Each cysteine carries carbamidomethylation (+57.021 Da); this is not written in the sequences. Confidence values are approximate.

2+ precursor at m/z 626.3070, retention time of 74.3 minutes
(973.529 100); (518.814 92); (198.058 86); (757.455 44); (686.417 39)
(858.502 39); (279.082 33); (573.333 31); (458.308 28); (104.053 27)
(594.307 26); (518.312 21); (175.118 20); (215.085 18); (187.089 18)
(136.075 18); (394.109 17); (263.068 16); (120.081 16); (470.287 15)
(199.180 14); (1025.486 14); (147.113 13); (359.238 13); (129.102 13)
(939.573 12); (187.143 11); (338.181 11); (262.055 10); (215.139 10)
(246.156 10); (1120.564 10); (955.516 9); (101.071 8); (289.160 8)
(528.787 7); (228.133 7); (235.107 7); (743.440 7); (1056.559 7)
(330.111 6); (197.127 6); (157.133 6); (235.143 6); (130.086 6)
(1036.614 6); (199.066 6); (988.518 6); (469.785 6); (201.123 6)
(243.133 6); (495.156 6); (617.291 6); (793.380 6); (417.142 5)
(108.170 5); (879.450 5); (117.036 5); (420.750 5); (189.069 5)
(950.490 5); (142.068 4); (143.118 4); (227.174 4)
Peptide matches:
  MM(+15.99)DTALDVLAR [good]
  M(+15.99)MDTALDVLAR [speculative]
These differ only in where the modification sits.
Mods: oxidation on M2
Calculated mass: 1250.5999 Da
Matched intensity: 48%
Bonds covered: 10 of 10
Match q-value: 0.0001
Order not shown by the fragments: none
Ion assignments under the best match:
  104.053 imm. M
  175.118 y1
  215.085 b2-CH4SO
  246.156 y2
  263.068 internal M(+15.99)D
  279.082 b2
  330.111 b3-CH4SO
  359.238 y3
  394.109 b3
  420.750 y8-H2O 2+
  458.308 y4
  495.156 b4
  573.333 y5
  594.307 precursor-CH4SO 2+
  686.417 y6
  757.455 y7
  858.502 y8
  955.516 y9-H2O
  973.529 y9
  1056.559 y10-CH4SO
  1120.564 y10

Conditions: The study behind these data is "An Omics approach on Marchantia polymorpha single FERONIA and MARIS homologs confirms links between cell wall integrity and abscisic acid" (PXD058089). The sample was sourced from Marchantia polymorpha. The sample: run type: fraction series; material: thallus with rhizoids; pooled conditions: Tak-1, Tak-2, Mpfer-1, Mpmri-1; extract: strong cation exchange fractionation; fraction: SCX fraction 5. Cleaved with trypsin. Spectra from Q Exactive Plus, fragmentation method HCD.